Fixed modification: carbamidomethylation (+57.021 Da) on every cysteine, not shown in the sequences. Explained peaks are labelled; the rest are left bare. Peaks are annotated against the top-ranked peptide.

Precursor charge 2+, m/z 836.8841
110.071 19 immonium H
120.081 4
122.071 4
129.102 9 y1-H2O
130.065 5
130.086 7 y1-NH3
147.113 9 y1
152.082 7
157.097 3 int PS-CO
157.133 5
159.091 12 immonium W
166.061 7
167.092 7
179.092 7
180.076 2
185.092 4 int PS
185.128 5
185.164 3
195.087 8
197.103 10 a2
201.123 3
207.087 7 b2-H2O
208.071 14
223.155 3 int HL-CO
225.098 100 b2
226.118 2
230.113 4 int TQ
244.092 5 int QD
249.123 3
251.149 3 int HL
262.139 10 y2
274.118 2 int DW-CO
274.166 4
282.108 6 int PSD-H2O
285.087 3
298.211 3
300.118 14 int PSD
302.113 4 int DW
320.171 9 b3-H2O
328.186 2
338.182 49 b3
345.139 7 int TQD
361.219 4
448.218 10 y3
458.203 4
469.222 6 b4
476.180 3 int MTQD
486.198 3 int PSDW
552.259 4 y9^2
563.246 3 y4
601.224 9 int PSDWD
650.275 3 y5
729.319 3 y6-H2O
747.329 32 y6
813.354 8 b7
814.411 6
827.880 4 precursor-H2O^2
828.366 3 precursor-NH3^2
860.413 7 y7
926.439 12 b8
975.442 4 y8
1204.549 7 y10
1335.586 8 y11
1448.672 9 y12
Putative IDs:
1) SHLMTQDIPSDWDK 0.99
Modified residues: none
Error: -1.6 ppm
Matched intensity: 80%
Protein match: Protein disulfide-isomerase (pdi, A0A1S0S010)
Position in protein: 355-368
Observed mass: 1671.754 Da
Order not fixed by the main ion series: S1-H2

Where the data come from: Species of origin: Brugia malayi. Conditions of this sample: material: microfilariae; time: microfilariae; treatment: PNGase F deglycosylation in 18O water; extract: total tryptic peptides (no enrichment). Cleaved with trypsin. Instrument: Q Exactive, HCD.